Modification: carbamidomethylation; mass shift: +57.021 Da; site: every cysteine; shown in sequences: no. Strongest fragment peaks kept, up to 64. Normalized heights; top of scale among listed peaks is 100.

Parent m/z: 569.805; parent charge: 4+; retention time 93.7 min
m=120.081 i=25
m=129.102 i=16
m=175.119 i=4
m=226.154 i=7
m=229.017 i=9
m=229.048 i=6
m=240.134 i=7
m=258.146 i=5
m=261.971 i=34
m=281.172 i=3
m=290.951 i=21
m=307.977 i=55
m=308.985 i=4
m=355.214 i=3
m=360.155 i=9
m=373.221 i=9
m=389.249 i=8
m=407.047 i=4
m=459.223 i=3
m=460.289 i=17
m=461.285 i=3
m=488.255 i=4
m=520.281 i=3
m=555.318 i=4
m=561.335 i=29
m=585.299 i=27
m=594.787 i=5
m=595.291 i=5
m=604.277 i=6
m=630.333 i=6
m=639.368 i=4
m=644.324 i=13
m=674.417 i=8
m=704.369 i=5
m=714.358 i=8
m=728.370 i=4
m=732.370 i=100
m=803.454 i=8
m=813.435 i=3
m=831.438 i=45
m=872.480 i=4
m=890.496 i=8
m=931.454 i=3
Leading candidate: KEPSIKCVDMVVSELTATIR
Match probability: 99%
Mods: only the fixed ones
Calculated monoisotopic mass: 2275.1916 Da
Explained intensity: 24%
Bond coverage: 11 of 19
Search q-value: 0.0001
From protein: Isoform 2 of Dynamin-1 (DNM1, Q05193-2)
Residues: 421-440
Neutral mass: 2275.191 Da
Residues whose order the peaks leave open: K1-E2, P3-I5, K6-M10, T18-I19
Peak identities:
| m/z | ion |
|---|---|
| 175.119 | y1 |
| 389.249 | y3 |
| 460.289 | y4 |
| 561.335 | y5 |
| 281.172 | y5^2 |
| 674.417 | y6 |
| 803.454 | y7 |
| 890.496 | y8 |
| 258.146 | b2 |
| 555.318 | b5 |
| 594.787 | b10^2 |
| 644.324 | b11^2 |
| 872.480 | y8-H2O |
| 240.134 | b2-H2O |
| 728.370 | b13-H2O^2 |
| 595.291 | b10^2 M+1 |

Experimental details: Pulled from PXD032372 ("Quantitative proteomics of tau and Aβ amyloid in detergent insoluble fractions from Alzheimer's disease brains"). The specimen is from Homo sapiens. Sample conditions: material: frontal cortex; clinical group: Alzheimer's disease. The peptides come from proteins digested with Lys-N. The fragmentation method was HCD, and the measurements were made on Orbitrap Eclipse.